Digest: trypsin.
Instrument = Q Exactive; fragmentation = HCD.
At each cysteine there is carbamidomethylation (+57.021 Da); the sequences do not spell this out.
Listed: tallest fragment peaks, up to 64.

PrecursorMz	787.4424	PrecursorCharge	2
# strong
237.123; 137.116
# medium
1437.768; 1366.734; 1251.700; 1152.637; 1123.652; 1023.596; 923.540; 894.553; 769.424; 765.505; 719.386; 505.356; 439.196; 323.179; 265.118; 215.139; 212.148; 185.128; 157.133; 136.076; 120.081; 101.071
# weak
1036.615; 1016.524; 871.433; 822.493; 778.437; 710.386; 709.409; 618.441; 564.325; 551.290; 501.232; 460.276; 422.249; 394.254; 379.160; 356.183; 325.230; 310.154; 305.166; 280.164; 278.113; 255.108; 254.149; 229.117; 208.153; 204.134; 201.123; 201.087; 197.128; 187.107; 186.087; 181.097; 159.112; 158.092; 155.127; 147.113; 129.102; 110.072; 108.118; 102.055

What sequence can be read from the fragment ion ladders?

With a charge of 2+, the precursor at m/z 787.4424 amounts to 1572.870 Da as a neutral molecule.

For the y series, read from the C-terminus and start from water plus a proton (19.018):
y1 155.127: +136.109 = K(+8.01)
y ion 505.356: +350.229 = a stretch of undetermined residues
y ion 618.441: +113.085 = L/I
y ion 765.505: +147.064 = F
y ion 894.553: +129.048 = E
y ion 1023.596: +129.043 = E
y ion 1152.637: +129.041 = E
y ion 1251.700: +99.063 = V
y ion 1366.734: +115.034 = D
y ion 1437.768: +71.034 = A
Difference between MH+ and the last y ion: 136.11 = K(+8.01)

Take a proton (1.007) as the start and read the b series from the N-terminus:
b ion 208.153: +207.146 = a stretch of undetermined residues
b ion 323.179: +115.026 = D
b ion 422.249: +99.070 = V
b ion 551.290: +129.041 = E

The steps fix K[+8.0142]ADVEEEFL<350.229>K[+8.0142], where a mass stands for residues that they leave open. Read L as L or I.

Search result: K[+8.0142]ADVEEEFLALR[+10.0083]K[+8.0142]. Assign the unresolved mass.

350.229 = ALR[+10.0083] (calculated 350.231)
Whole peptide: calculated 1572.872 Da, measured 1572.870.

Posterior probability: 99%
Peak annotations: 102.06 E immonium, 120.08 F immonium, 137.12 y1-H2O+, 155.13 y1+, 208.15 b2+, 305.17 b3-H2O+, 323.18 b3+, 394.25 a4+, 422.25 b4+, 505.36 y4+, 551.29 b5+, 618.44 y5+, 710.39 b12++, 719.39 y12++, 765.51 y6+, 778.44 parent-H2O++, 894.55 y7+, 1023.60 y8+, 1152.64 y9+, 1251.70 y10+, 1366.73 y11+, 1437.77 y12+